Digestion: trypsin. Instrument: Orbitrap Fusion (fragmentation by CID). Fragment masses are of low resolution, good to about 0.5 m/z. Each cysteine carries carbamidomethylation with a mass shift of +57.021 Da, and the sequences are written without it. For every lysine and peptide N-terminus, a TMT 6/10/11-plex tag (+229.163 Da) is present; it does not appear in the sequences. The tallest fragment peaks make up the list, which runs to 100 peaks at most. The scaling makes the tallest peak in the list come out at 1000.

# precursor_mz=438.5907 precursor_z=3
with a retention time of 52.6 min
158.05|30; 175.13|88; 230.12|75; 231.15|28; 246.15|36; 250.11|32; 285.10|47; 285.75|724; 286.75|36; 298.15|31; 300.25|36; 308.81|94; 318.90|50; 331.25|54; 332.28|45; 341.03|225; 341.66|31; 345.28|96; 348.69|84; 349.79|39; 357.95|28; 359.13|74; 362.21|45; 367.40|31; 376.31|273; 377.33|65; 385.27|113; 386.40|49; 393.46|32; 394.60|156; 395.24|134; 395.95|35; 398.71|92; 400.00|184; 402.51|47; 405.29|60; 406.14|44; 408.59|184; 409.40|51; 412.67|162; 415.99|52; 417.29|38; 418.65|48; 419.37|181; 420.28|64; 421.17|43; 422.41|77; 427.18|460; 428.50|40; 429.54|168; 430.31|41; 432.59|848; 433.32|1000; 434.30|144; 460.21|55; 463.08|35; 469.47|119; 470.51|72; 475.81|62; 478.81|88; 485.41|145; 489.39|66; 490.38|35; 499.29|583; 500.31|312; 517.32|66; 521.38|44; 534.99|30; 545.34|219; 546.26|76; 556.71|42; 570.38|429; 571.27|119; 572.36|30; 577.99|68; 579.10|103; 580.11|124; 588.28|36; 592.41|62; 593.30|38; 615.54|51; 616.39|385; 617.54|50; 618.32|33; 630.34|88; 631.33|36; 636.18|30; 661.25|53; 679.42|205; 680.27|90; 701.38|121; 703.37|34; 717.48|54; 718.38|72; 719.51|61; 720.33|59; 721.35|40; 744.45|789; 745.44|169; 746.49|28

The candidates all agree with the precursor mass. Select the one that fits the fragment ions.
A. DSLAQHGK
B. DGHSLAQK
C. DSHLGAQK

DSLAQHGK, listed as A.

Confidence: high, 99%
Ion assignments: [(285.75, "y(3) 2+"), (308.81, "b(4) 2+"), (345.28, "b(1)"), (376.31, "y(1)"), (377.33, "y(1) M+1"), (385.27, "y(5) 2+"), (432.59, "parent-H2O 3+"), (433.32, "y(2)"), (434.30, "y(2) M+1"), (485.41, "y(7) 2+"), (517.32, "a(3)"), (545.34, "b(3)"), (546.26, "b(3) M+1"), (570.38, "y(3)"), (571.27, "y(3) M+1"), (616.39, "b(4)"), (617.54, "b(4) M+1"), (744.45, "b(5)"), (745.44, "b(5) M+1")]